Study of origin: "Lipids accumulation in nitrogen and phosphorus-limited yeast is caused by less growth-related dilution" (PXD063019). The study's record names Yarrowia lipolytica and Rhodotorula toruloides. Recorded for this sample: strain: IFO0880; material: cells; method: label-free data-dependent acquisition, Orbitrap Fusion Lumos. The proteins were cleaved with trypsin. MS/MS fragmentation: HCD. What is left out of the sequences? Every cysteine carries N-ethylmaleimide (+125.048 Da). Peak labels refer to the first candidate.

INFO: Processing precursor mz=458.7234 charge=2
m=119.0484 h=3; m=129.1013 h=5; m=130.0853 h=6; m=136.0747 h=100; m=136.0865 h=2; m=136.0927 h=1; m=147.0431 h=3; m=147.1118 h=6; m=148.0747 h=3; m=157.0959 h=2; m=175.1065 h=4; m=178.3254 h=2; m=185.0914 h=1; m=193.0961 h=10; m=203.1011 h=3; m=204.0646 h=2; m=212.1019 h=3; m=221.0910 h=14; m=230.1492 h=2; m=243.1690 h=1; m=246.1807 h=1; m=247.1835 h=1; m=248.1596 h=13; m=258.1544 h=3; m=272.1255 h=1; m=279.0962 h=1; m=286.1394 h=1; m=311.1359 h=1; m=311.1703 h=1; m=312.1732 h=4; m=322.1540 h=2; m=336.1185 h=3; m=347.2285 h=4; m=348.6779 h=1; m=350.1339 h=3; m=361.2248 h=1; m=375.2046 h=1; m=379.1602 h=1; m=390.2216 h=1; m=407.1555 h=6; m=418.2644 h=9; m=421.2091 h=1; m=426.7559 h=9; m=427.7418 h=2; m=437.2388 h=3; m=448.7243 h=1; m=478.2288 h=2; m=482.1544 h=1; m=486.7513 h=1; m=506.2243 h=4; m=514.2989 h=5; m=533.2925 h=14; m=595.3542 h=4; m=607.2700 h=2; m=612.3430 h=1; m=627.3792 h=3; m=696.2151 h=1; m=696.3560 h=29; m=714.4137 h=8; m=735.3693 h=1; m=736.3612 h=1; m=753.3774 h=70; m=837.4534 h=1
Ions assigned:
y(1)-H2O+	129.10
y(1)-NH3+	130.09
immonium Y	136.07
y(1)+	147.11
a(2)+	193.10
b(2)+	221.09
y(2)-H2O+	230.15
y(2)+	248.16
int YD	279.10
int DAV	286.14
int GYD	336.12
y(3)+	347.23
y(6)++	348.68
int YDA	350.13
int GYDA	407.16
y(4)+	418.26
y(5)+	533.29
y(6)+	696.36
y(7)-H2O+	735.37
y(7)-NH3+	736.36
y(7)+	753.38
Sequence: YGYDAVTK
Confidence in the match: almost certain
Modifications: none | Formula: C42H61N9O14 | Monoisotopic mass: 915.4338 Da | Mass error: -1.7 ppm | Bond coverage: 7 of 7 | Neutral mass: 915.432 Da | Order not fixed by the main ion series: none